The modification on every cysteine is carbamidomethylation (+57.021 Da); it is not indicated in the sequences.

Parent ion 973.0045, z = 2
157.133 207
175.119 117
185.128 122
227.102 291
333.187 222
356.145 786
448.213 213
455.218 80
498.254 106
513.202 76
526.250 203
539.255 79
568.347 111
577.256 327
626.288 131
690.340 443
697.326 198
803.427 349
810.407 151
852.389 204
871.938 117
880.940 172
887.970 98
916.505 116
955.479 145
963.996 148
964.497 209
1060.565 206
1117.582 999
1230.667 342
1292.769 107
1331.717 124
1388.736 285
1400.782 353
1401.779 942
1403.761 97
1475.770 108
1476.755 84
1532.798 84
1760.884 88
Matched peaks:
157.133: a2
175.119: y1
185.128: b2
333.187: y3
448.213: y4
539.255: b8-18
577.256: y5
690.340: y6
697.326: b10-18
803.427: y7
810.407: b11-18
871.938: y20-18(2+)
880.940: y20(2+)
916.505: y8
963.996: precursor-18(2+)
964.497: precursor-17(2+)
1060.565: y10
1117.582: y11
1230.667: y12
1331.717: y13
1388.736: y14
1475.770: y15
1532.798: y16
1760.884: y20
Matches:
1. AIGGGGGSGTLGSGLLLEDSAR (very strong, 99%)
Mods: none; Chemical formula: C80H137N25O31; Matched intensity: 59%; Protein: Forkhead box protein O3 (FOXO3, O43524); Position in protein: 78-99; Taxon: Homo sapiens

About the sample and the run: The sample material stems from Homo sapiens. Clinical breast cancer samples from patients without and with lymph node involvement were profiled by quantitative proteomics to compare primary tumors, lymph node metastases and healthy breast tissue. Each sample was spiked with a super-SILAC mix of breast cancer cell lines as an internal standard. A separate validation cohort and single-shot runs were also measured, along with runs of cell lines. Fragmentation method: HCD.